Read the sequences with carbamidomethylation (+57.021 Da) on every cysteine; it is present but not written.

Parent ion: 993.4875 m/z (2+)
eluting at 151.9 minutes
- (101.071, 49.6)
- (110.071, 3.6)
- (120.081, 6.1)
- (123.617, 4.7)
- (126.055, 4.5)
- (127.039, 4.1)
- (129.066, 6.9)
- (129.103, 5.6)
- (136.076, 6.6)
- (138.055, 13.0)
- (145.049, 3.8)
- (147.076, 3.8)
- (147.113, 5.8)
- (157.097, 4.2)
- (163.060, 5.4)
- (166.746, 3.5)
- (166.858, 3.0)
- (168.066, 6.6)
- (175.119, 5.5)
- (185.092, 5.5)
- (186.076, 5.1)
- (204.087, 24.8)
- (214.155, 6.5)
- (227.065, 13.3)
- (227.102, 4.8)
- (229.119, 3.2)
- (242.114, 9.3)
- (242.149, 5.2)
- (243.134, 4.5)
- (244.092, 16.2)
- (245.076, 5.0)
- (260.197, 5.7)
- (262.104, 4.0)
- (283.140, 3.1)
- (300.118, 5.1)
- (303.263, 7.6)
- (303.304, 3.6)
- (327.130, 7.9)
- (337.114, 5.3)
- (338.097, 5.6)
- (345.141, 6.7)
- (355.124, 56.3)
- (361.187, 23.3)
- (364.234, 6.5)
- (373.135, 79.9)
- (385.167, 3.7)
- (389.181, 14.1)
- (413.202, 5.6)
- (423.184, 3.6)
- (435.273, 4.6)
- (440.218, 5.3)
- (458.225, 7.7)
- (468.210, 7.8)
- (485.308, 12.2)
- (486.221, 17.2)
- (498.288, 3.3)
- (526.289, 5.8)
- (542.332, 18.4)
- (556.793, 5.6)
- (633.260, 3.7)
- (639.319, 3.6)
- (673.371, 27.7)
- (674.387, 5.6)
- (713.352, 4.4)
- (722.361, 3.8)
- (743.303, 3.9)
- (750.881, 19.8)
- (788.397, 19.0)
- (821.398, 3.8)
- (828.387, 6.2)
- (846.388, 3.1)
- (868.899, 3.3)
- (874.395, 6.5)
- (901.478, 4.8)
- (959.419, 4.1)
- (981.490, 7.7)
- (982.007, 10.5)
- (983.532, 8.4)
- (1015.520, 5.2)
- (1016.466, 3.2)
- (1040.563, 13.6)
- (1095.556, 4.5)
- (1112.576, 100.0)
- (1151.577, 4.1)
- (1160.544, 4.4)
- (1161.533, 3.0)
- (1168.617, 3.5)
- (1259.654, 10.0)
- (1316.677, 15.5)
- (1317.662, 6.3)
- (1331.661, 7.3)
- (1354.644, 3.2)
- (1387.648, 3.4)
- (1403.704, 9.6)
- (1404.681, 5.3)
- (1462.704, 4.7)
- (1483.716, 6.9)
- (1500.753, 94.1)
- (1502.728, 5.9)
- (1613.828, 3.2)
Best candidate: EDQLPSGFPNIDMGPQLK, almost certain
Theoretical neutral mass: 1984.9564 Da | Precursor mass error: +2.0 ppm | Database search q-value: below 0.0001 | Protein match: Receptor-type tyrosine-protein phosphatase S (PTPRS, Q13332) | Protein's organism: Homo sapiens | Observed mass: 1984.960 Da | Order taken from the database: E1-D2, P15-Q16
Annotation: 101.071 -> immonium Q; 120.081 -> immonium F; 129.103 -> y1-H2O; 147.113 -> y1; 157.097 -> internal PS-CO; 185.092 -> internal PS; 214.155 -> internal QL-CO; 227.065 -> b2-H2O; 229.119 -> internal ID; 242.114 -> internal PSG; 242.149 -> internal QL; 244.092 -> internal DQ; 245.076 -> b2; 260.197 -> y2; 283.140 -> internal GPQ; 345.141 -> a3; 355.124 -> b3-H2O; 373.135 -> b3; 389.181 -> internal PSGF; 440.218 -> internal PNID; 458.225 -> a4; 468.210 -> b4-H2O; 485.308 -> y4; 486.221 -> b4; 542.332 -> y5; 556.793 -> y10++; 673.371 -> y6; 750.881 -> y14++; 788.397 -> y7; 874.395 -> b8; 901.478 -> y8; 1015.520 -> y9; 1095.556 -> y10-NH3; 1112.576 -> y10; 1259.654 -> y11; 1316.677 -> y12; 1403.704 -> y13; 1483.716 -> y14-NH3; 1500.753 -> y14; 1613.828 -> y15

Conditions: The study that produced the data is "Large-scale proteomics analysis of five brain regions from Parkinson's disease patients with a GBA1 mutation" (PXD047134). The sample was sourced from Homo sapiens. Sample conditions: material: brain tissue; clinical group: idiopathic Parkinson's disease. Proteins were digested with trypsin. Setup: Q Exactive HF, HCD.